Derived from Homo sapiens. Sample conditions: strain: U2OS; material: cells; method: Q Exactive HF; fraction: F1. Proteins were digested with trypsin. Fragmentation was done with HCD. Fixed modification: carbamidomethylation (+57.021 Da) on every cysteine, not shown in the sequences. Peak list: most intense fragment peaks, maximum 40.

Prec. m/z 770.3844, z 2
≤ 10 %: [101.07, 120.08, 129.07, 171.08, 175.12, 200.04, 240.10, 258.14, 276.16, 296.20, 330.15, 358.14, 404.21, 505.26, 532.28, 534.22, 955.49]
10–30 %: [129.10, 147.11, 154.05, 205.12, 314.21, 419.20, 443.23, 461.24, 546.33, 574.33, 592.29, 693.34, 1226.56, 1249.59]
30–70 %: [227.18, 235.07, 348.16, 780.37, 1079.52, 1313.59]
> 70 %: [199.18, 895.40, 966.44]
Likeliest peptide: ILSM[Oxidation]LADSTSTQEK (0.99)
Calculated monoisotopic mass: 1538.7498 Da
Bond coverage: 12 of 13
Source protein: Zinc finger protein 318 (ZNF318, Q5VUA4)
Species: Homo sapiens
Annotated peaks: 966.44 [y9], 199.18 [a2], 895.40 [y8], 1079.52 [y10], 235.07 [internal SM[Oxidation]], 1313.59 [y12], 227.18 [b2], 780.37 [y7], 348.16 [internal LSM[Oxidation]], 1249.59 [y12-64], 461.24 [b4], 443.23 [b4-18], 592.29 [y5], 693.34 [y6], 314.21 [b3], 546.33 [a5], 147.11 [y1], 419.20 [internal SM[Oxidation]LA], 129.10 [y1-18], 1226.56 [y11], 574.33 [b5], 276.16 [y2], 505.26 [y4], 404.21 [y3], 330.15 [internal LSM[Oxidation]-18], 296.20 [b3-18], 258.14 [y2-18], 101.07 [imm. Q]